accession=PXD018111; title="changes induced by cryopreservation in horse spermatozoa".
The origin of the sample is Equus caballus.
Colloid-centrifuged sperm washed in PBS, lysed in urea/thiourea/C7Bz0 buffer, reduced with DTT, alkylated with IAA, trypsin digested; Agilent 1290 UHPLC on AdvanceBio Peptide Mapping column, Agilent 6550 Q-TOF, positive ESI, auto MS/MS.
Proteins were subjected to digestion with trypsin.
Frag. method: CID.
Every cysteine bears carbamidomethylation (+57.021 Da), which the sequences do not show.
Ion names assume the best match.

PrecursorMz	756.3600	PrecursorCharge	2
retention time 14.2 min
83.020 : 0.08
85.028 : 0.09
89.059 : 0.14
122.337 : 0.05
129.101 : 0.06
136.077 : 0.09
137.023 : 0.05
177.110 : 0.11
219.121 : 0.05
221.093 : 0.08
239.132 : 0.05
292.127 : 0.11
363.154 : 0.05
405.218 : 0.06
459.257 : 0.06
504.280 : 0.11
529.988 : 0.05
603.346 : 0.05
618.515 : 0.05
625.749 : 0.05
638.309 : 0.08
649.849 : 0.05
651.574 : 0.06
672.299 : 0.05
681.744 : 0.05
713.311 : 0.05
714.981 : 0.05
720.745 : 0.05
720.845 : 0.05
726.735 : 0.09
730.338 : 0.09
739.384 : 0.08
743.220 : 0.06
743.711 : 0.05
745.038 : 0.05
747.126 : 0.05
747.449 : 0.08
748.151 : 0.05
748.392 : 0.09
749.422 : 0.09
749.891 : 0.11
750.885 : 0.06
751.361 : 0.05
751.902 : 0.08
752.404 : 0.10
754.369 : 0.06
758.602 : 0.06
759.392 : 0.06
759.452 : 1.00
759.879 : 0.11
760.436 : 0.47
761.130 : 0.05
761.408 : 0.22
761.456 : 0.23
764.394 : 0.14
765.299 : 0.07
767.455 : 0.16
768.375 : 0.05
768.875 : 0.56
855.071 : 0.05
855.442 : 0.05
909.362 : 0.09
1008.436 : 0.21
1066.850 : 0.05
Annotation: 909.362 [y7], 1008.436 [y8], 221.093 [b2], 292.127 [b3], 405.218 [b4], 504.280 [b5], 603.346 [b6], 136.077 [Y immonium]
Hits:
- YGALVVCETSEQR [0.90]
Modified residues: only the fixed ones
Matched intensity: 12%